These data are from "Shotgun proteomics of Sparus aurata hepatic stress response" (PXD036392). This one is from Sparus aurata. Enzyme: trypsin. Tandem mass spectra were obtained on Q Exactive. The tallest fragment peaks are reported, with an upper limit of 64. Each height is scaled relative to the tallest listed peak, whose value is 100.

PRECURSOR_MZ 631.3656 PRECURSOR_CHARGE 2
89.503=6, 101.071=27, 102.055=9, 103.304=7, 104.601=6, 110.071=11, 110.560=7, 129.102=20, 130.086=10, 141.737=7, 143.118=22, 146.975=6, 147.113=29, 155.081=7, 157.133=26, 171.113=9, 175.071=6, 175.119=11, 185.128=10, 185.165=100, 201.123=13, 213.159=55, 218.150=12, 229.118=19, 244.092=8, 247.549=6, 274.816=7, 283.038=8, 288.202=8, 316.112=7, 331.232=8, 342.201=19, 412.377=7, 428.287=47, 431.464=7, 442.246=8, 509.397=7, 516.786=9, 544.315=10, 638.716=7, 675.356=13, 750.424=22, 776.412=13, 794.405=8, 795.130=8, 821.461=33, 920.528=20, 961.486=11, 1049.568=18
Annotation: 185.165 a2, 213.159 b2, 428.287 y4, 821.461 y8, 147.113 y1, 157.133 LA-CO internal, 143.118 VA-CO internal, 750.424 y7, 129.102 y1-H2O, 920.528 y9, 229.118 VE internal, 342.201 b3, 1049.568 y10, 201.123 y2-NH3, 218.150 y2, 110.071 Imm-H, 130.086 y1-NH3, 185.128 LA internal, 171.113 VA internal, 102.055 Imm-E, 331.232 y3
ID: IVEVAANHPLAK (confidence 99%)
Mods: none; Theoretical neutral mass: 1260.7190 Da; Mass error: -1.9 ppm; Explained intensity: 68%; Backbone bonds with an ion: 8 of 11; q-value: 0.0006; Species: Sparus aurata; Neutral mass: 1260.717 Da; Order taken from the database: I1-V2, A6-H8